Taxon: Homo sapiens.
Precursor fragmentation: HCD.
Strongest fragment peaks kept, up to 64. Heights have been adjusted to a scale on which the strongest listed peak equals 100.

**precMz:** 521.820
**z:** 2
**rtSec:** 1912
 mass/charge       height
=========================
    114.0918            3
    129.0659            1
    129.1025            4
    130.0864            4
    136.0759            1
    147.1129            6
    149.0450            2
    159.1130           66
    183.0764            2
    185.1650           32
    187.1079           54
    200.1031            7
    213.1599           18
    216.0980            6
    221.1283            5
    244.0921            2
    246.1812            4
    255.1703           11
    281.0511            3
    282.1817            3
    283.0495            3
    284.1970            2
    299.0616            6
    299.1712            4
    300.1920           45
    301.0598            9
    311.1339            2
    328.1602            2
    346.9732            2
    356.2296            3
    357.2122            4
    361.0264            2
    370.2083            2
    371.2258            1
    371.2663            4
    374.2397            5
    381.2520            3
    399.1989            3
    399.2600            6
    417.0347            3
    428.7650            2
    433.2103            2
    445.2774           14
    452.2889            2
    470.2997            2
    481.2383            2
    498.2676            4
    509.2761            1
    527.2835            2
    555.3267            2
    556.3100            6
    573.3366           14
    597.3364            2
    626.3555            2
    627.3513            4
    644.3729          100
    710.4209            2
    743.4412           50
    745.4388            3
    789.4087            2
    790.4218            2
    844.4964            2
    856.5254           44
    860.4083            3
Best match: SVLVAQAQVK
Estimated confidence: high
Alternatives: nothing close
Chemical formula: C46H83N13O14; Theoretical neutral mass: 1041.6182 Da; Explained intensity: 84%; From protein: Outer dynein arm-docking complex subunit 4 (ODAD4, Q96NG3); Residues: 440-449; Order not fixed by the main ion series: S1-V2
Peak assignments: y1-H2O (129.1025) | y1-NH3 (130.0864) | y1 (147.1129) | a2 (159.1130) | int. VL-CO (185.1650) | b2 (187.1079) | int. AQ (200.1031) | int. VL (213.1599) | y2 (246.1812) | b3-H2O (282.1817) | int. LVA (284.1970) | int. VAQ (299.1712) | b3 (300.1920) | int. QAQ (328.1602) | y3-H2O (356.2296) | y3-NH3 (357.2122) | int. VAQA (370.2083) | a4 (371.2663) | y3 (374.2397) | b4-H2O (381.2520) | int. AQAQ (399.1989) | b4 (399.2600) | y8(2+) (428.7650) | y4 (445.2774) | b5-H2O (452.2889) | b5 (470.2997) | y5-NH3 (556.3100) | y5 (573.3366) | y6-NH3 (627.3513) | y6 (644.3729) | y7 (743.4412) | y8 (856.5254)